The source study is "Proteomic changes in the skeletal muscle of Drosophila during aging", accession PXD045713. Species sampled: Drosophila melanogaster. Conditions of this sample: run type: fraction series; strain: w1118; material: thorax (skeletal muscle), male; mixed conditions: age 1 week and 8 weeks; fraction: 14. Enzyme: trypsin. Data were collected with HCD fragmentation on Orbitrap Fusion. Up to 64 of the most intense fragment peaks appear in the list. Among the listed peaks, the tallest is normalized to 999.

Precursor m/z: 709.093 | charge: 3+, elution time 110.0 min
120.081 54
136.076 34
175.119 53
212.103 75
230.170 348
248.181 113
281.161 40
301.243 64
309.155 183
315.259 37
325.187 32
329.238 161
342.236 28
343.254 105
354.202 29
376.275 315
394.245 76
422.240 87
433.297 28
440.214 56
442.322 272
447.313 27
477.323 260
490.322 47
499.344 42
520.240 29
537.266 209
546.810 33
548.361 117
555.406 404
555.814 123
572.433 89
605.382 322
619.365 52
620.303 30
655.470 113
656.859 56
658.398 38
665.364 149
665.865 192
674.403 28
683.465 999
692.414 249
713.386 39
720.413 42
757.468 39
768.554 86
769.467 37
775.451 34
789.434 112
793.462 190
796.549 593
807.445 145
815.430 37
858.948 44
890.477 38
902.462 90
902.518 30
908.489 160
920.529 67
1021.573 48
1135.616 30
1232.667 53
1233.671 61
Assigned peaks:
212.103 → int PN
230.170 → tag ion
301.243 → a1+
309.155 → int PPN
325.187 → int PNL
329.238 → b1+
376.275 → y1+
422.240 → int LPPN
440.214 → int PNLD
442.322 → b2+
477.323 → y2+
537.266 → int PPNLD
548.361 → y3+
555.406 → b3+
605.382 → y4+
655.470 → a4+
665.364 → y11++
665.865 → y11++ 13C
674.403 → y5-H2O+
683.465 → b4+
692.414 → y5+
713.386 → y12-NH3++
768.554 → a5+
775.451 → y6-H2O+
793.462 → y6+
796.549 → b5+
890.477 → y7-H2O+
908.489 → y7+
1021.573 → y8+
1135.616 → y9+
1232.667 → y10+
1233.671 → y10+ 13C
Shortlist:
#1 [TMT6plex]-VLLQLPPNLDTSGATK[TMT6plex] | 99%
Explained intensity: 77% | Backbone bonds with an ion: 15 of 15 | From protein: Venom dipeptidyl peptidase 4 (ome, A2RVG6) | Protein positions: 793-808 | Organism: Drosophila melanogaster